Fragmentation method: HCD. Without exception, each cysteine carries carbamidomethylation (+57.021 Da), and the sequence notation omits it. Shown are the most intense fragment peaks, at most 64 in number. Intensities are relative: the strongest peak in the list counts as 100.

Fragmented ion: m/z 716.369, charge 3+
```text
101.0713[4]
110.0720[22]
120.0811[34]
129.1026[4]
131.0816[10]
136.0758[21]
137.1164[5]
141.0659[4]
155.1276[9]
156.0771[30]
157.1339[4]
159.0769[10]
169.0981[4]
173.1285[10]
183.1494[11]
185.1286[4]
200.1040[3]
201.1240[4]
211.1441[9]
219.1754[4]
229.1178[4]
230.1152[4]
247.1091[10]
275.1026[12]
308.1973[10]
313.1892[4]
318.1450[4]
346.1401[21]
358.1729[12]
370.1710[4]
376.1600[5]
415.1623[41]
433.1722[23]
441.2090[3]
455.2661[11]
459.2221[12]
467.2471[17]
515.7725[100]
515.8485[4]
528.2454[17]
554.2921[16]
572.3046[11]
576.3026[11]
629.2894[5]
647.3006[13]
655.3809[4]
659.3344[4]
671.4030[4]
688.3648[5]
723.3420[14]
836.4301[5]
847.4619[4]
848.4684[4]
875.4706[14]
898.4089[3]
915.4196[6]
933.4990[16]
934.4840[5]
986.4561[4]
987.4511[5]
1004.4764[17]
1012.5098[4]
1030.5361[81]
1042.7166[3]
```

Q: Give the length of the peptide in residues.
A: The peptide is 20 residues long.

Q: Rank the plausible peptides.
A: [Gln->pyro-Glu]-QYASLTGTQALPPLFSLGYH (confidence 99%)

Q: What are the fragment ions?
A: y9++ = 515.77, y9 = 1030.54, b4-H2O = 415.16, imm F = 120.08, y1 = 156.08, b4 = 433.17, imm H = 110.07, b3 = 346.14, imm Y = 136.08, b10 = 1004.48, b5-H2O = 528.25, y8++ = 467.25, y8 = 933.50, y6 = 723.34, b6 = 647.30, int(GTQA) = 358.17, b2 = 275.10, y10++ = 572.30, int(PPLF) = 455.27, int(LP-CO) = 183.15, int(AS) = 159.08, int(LPP) = 308.20, int(SL-CO) = 173.13, int(AS-CO) = 131.08, a2 = 247.11, int(LP) = 211.14, b9-H2O = 915.42, y7 = 836.43, b10-NH3 = 987.45, b6-H2O = 629.29, y3 = 376.16, int(AL-CO) = 157.13, a3 = 318.15, int(AL) = 185.13, int(PPLFSL) = 655.38, int(AS-H2O) = 141.07, imm Q = 101.07, int(QAL) = 313.19, b10-H2O = 986.46, y9-H2O = 1012.51, int(TQ) = 230.12, int(SL) = 201.12, int(QA) = 200.10

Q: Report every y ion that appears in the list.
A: y1, y3, y6, y7, y8, y9 and y10.

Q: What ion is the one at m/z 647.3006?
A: For m/z 647.3006, the assignment is b6: the first 6 residues (QYASLT), charge 1+.